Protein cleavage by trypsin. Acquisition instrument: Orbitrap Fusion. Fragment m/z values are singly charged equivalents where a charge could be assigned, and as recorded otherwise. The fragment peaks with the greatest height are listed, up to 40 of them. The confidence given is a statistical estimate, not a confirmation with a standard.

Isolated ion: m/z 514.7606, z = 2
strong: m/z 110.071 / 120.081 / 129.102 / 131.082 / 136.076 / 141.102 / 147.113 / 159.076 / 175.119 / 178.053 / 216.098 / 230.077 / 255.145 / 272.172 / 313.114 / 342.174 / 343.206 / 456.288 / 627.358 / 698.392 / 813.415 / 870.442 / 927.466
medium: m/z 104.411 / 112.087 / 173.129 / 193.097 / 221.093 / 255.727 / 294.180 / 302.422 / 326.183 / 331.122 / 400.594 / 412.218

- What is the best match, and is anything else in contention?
  TGGDAGNIAPR
Estimated probability: 0.99

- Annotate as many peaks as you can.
  175.12 is y1 | 272.17 is y2 | 343.21 is y3 | 456.29 is y4 | 627.36 is y6 | 698.39 is y7 | 813.42 is y8 | 870.44 is y9 | 927.47 is y10 | 159.08 is b2 | 216.10 is b3 | 331.12 is b4 | 255.15 is y2-17 | 326.18 is y3-17 | 313.11 is b4-18 | 131.08 is a2 | 230.08 is int(GGD) | 112.09 is imm. R-17

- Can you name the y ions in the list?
  y1, y2, y3, y4, y6, y7, y8, y9 and y10.